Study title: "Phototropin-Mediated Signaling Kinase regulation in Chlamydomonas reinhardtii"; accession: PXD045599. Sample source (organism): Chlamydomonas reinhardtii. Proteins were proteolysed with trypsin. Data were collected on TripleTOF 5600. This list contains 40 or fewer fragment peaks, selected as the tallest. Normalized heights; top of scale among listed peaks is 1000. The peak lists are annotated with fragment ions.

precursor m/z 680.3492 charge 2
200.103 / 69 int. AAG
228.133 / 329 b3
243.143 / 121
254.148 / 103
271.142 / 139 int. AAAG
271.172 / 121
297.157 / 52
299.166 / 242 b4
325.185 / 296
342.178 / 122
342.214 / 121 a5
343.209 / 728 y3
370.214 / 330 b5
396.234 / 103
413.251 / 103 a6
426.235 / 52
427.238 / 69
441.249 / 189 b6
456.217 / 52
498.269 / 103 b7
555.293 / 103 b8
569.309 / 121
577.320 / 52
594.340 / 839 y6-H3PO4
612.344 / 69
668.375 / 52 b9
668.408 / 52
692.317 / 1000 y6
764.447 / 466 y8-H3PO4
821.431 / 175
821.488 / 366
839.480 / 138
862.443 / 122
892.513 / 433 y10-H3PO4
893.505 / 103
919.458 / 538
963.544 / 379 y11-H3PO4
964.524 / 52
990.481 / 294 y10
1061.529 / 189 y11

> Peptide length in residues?
15 residues long.

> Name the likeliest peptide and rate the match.
GAVAAAGGLPAT[Phospho]PAR - 0.99

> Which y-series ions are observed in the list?
y3, y6, y10 and y11.

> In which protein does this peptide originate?
SMP-LTD domain-containing protein (CHLRE_01g044650v5, A0A2K3E7M4), residues 119 to 133.